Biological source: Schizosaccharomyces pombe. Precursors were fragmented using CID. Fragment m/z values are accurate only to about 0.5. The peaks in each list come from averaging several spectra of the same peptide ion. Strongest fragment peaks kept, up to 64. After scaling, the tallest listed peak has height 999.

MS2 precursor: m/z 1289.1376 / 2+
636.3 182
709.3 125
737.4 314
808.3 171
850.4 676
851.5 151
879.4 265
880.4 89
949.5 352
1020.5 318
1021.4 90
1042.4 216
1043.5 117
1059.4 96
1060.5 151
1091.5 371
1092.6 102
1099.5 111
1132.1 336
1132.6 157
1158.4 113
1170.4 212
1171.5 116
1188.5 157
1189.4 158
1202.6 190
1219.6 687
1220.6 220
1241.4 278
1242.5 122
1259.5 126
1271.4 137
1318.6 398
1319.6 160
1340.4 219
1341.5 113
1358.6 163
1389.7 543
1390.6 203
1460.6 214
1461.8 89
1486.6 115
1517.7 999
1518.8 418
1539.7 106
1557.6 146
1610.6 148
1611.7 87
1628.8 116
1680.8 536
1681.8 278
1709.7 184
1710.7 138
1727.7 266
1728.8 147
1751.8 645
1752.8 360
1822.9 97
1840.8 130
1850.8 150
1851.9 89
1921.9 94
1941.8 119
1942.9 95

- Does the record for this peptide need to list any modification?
  Nope.

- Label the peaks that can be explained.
  y6 at 636.3, y7 at 737.4, y8 at 850.4, y9 at 949.5, y10 at 1020.5, y11 at 1091.5, y12 at 1219.6, y13 at 1318.6, y14 at 1389.7, y15 at 1460.6, y16 at 1517.7, y17 at 1680.8, y18 at 1751.8, y19 at 1850.8, y20 at 1921.9, y23++ at 1132.1, b10 at 1060.5, b12 at 1188.5, b13 at 1259.5, b14 at 1358.6, b15 at 1486.6, b16 at 1557.6, b17 at 1628.8, b18 at 1727.7, b19 at 1840.8, y12-NH3 at 1202.6, b7-H2O at 709.3, b8-H2O at 808.3, b9-H2O at 879.4, b10-H2O at 1042.4, b11-H2O at 1099.5, b16-H2O at 1539.7, b19-H2O at 1822.9, y8 isotope at 851.5, y10 isotope at 1021.4, y11 isotope at 1092.6, y12 isotope at 1220.6, y13 isotope at 1319.6, y14 isotope at 1390.6, y16 isotope at 1518.8, y17 isotope at 1681.8, b18 isotope at 1728.8, y18 isotope at 1752.8, y19 isotope at 1851.9

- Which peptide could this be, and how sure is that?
  SINPDEAVAYGAAVQAAVLTGDTSEK
ID confidence: 0.99

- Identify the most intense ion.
  The peak at m/z 1517.7 is y16: the last 16 residues (GAAVQAAVLTGDTSEK), charge 1+.

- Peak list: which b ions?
  b10, b12, b13, b14, b15, b16, b17, b18 and b19.